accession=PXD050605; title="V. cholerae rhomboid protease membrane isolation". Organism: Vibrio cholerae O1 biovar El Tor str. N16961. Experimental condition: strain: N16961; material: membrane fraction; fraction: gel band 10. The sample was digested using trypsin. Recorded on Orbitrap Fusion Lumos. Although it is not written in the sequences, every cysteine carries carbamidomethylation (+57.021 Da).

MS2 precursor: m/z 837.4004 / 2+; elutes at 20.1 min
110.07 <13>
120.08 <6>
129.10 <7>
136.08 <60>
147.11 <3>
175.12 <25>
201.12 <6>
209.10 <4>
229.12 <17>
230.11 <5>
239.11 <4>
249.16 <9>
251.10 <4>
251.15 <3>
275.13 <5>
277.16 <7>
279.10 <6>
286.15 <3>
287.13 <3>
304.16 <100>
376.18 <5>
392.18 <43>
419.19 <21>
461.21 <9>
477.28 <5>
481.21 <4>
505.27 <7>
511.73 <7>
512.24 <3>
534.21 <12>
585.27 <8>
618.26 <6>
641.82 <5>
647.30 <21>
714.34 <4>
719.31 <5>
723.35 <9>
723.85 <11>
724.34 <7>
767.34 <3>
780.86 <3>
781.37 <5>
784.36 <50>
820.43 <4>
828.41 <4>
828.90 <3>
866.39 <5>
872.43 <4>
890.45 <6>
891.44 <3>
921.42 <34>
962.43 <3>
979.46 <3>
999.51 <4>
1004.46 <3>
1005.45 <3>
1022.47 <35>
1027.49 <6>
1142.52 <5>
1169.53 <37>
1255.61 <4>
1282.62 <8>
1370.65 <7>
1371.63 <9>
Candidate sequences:
1. LDYLFTHHLDDER - 99%
Modifications: none
Elemental formula: C75H108N20O24
Calculated mass: 1672.7845 Da
Intensity explained: 88%
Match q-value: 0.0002
Residues whose order the peaks leave open: none
Interpreted peaks:
110.07 imm(H)
120.08 imm(F)
136.08 imm(Y)
175.12 y1
201.12 a2
229.12 b2
239.11 TH internal
249.16 YL-CO internal
251.10 DY-CO internal
251.15 HL internal
275.13 HH internal
277.16 YL internal
279.10 DY internal
286.15 y2-H2O
287.13 y2-NH3
304.16 y2
392.18 b3
419.19 y3
461.21 y7(2+)
481.21 HLDD internal
505.27 b4
511.73 y8(2+)
534.21 y4
585.27 y9(2+)
641.82 y10(2+)
647.30 y5
714.34 y11-H2O(2+)
723.35 y11(2+)
723.85 y11(2+) 13C
767.34 y6-NH3
780.86 y12(2+)
781.37 y12(2+) 13C
784.36 y6
828.90 parent-NH3(2+)
872.43 b7-H2O
890.45 b7
921.42 y7
999.51 a8
1004.46 y8-H2O
1005.45 y8-NH3
1022.47 y8
1027.49 b8
1169.53 y9
1255.61 b10
1282.62 y10
1370.65 b11